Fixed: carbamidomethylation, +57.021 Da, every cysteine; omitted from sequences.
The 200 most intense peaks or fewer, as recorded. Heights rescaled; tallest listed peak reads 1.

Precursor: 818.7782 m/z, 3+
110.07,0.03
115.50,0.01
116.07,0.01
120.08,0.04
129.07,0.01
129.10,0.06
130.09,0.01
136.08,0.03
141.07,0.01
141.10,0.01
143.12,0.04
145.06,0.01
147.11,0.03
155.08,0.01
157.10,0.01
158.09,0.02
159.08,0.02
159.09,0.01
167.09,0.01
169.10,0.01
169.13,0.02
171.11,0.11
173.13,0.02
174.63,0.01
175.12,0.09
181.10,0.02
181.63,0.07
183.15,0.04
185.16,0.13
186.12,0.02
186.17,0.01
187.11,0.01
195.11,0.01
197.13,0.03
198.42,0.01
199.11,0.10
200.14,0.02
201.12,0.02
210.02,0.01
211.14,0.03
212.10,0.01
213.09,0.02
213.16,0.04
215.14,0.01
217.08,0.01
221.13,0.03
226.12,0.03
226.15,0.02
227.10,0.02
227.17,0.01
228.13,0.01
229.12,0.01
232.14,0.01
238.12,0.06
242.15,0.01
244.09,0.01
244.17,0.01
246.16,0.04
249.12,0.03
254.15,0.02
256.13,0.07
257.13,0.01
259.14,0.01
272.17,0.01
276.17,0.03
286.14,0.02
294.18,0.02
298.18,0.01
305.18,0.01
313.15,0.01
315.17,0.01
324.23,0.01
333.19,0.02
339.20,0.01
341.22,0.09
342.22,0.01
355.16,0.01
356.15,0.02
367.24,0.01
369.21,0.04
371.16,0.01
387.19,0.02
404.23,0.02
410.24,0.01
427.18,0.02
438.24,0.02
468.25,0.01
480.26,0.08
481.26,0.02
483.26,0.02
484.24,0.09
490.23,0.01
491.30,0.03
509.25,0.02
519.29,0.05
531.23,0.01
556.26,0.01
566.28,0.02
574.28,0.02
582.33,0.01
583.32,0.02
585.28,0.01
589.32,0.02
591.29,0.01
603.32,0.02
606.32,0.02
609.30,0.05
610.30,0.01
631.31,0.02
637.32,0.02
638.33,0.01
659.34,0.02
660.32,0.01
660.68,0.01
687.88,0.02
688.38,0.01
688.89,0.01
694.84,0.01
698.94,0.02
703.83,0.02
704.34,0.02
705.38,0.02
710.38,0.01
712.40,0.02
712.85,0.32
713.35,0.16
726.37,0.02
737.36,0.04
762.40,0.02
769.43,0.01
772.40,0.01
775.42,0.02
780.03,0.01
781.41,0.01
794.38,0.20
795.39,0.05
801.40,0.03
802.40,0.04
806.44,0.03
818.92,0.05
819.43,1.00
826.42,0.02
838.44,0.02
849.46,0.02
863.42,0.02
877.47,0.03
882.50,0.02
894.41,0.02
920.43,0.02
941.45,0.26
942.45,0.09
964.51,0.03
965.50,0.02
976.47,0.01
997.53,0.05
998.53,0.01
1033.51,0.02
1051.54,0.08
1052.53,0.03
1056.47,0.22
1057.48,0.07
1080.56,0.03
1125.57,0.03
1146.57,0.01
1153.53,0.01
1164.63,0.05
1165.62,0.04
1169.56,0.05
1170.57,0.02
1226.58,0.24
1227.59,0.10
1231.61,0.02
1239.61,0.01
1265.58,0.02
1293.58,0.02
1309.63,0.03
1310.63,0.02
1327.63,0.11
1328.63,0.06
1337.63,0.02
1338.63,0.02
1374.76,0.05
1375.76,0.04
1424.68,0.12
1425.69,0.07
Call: SPQLGVQAGLEPILSSATVDSTKR
Posterior probability: 90%
Modifications: none
Formula: C105H180N30O37
Calculated monoisotopic mass: 2453.3126 Da
Mass error: +0.1 ppm
Bond coverage: 16 of 23
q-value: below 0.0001
From protein: Ankyrin repeat and LEM domain-containing protein 2 (Ankle2, Q6P1H6)
Position in protein: 820-843
Assigned peaks: y1 (175.12) | y4 (491.30) | y5 (606.32) | y6 (705.38) | y7 (806.44) | y8 (877.47) | y9 (964.51) | y10 (1051.54) | y11 (1164.63) | y13 (1374.76) | y13^2+ (687.88) | b3 (313.15) | b5 (483.26) | b6 (582.33) | b7 (710.38) | b8 (781.41) | b9 (838.44) | b11 (1080.56) | y1-NH3 (158.09) | y10-H2O (1033.51) | a2 (157.10) | y13^2+ isotope (688.38) | y13^2+ 2nd isotope (688.89) | y9 isotope (965.50) | y13 isotope (1375.76)
Looks chimeric with: LVPTGLDFGQEGFTR (2+, m/z 818.92): b2 (213.16) | y2 (276.17) | y4 (480.26) | y5 (609.30) | y6 (737.36) | y7 (794.38) | y8 (941.45) | y9 (1056.47) | y10 (1169.56) | y11 (1226.58) | y12 (1327.63) | y13 (1424.68)

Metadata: The sample was prepared from Mus musculus. Conditions of this sample: material: keratinocytes; genotype: Cre-inducible TurboID-MAP3K1 transgenic. Proteins were digested with trypsin. Instrument and fragmentation method: Orbitrap Eclipse, HCD.